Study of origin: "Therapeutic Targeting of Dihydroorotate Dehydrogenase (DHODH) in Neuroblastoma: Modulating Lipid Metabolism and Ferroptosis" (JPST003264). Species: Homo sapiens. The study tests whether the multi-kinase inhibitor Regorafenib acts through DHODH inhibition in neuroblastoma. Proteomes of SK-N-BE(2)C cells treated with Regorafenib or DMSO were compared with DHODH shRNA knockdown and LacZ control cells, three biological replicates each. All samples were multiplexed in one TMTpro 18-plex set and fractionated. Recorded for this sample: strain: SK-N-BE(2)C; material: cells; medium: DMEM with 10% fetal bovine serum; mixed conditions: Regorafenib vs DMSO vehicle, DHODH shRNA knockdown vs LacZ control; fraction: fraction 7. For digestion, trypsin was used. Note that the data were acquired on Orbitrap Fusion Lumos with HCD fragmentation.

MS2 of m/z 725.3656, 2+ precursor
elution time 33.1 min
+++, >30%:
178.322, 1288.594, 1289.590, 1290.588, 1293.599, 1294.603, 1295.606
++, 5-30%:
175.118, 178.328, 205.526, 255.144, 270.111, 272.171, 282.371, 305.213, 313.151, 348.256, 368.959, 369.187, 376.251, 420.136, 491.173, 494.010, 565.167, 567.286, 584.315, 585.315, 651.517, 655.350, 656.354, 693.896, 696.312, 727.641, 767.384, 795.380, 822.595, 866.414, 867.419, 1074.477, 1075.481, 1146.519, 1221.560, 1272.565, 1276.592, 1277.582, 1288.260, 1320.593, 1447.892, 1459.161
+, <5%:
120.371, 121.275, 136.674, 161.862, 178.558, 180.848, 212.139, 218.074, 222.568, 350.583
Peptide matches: {"[+304.2071]-AC[+57.0215]C[+57.0215]VAPTNPR": "very strong, 99%"}
Modified residues: a TMTpro tag on the N-terminus, carbamidomethylation on C2 and carbamidomethylation on C3; Formula: C53[13C]7H101N17[15N]2O18S2; Calculated monoisotopic mass: 1448.7189 Da
Interpreted peaks: y1 175.118, y2 272.171, y5 584.315, y6 655.350, y9 1074.477, b1 376.251, b3 696.312, b4 795.380, b5 866.414, y2-NH3 255.144, y3-NH3 369.187, y5-NH3 567.286, a1 348.256, a4 767.384, cleaved tag 305.213, b5 13C 867.419